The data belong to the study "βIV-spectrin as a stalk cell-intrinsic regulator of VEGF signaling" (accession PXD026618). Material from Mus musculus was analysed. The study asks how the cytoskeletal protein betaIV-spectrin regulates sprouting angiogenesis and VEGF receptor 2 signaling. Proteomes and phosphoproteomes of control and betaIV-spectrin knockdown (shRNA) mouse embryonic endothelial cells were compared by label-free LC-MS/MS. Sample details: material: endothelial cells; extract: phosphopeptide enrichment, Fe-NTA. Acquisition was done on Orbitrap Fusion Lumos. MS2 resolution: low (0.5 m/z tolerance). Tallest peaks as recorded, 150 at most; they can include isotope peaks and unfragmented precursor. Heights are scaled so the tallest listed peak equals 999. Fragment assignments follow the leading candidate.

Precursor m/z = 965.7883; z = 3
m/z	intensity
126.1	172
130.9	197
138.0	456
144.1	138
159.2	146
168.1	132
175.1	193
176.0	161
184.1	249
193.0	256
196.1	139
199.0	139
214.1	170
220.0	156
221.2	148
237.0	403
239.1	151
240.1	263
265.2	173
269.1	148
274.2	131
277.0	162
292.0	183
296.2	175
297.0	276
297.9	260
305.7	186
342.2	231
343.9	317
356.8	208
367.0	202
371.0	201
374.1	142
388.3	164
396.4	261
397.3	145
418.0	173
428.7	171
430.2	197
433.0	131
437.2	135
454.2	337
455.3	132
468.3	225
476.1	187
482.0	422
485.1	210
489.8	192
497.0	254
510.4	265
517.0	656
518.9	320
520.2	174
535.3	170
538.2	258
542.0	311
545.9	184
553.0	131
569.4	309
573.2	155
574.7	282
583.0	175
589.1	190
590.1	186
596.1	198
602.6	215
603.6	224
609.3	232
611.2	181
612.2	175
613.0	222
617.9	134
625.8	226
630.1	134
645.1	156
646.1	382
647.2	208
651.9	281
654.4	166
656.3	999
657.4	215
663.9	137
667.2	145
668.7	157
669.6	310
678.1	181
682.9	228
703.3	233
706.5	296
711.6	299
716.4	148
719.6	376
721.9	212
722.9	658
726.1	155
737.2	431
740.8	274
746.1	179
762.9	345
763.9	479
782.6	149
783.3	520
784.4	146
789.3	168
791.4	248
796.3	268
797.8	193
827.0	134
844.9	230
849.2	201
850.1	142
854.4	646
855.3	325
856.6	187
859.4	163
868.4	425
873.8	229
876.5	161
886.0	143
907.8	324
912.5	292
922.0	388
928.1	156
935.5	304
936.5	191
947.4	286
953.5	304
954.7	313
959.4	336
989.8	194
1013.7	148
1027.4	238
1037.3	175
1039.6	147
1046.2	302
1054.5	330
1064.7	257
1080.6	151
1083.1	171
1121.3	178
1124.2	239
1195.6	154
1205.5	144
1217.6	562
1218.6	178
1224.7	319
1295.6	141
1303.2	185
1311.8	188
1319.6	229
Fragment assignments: 175.1 -> y1; 274.2 -> y2; 388.3 -> y3; 468.3 -> b4 or b9-H3PO4++; 517.0 -> y4; 569.4 -> b5; 646.1 -> y5; 647.2 -> y5 isotope; 656.3 -> b6; 657.4 -> b6 isotope; 783.3 -> y6; 784.4 -> y6 isotope; 789.3 -> b14++; 854.4 -> y7; 855.3 -> y7 isotope; 935.5 -> b9-H3PO4; 936.5 -> b9-H3PO4 isotope; 953.5 -> y8; 1054.5 -> y9; 1217.6 -> y10; 1218.6 -> y10 isotope; 1311.8 -> b23++
Sequences that fit:
* RPLTTSPS(+79.97)LEGTQETYTVAHEENVR (favoured)
* RPLTTS(+79.97)PSLEGTQETYTVAHEENVR (outside chance)
Localization is not certain.
Protein: MAPK regulated corepressor interacting protein 2 (Mcrip2, Q9CQB2); Protein positions: 75-99; Organism: Mus musculus; Measured neutral mass: 2894.343 Da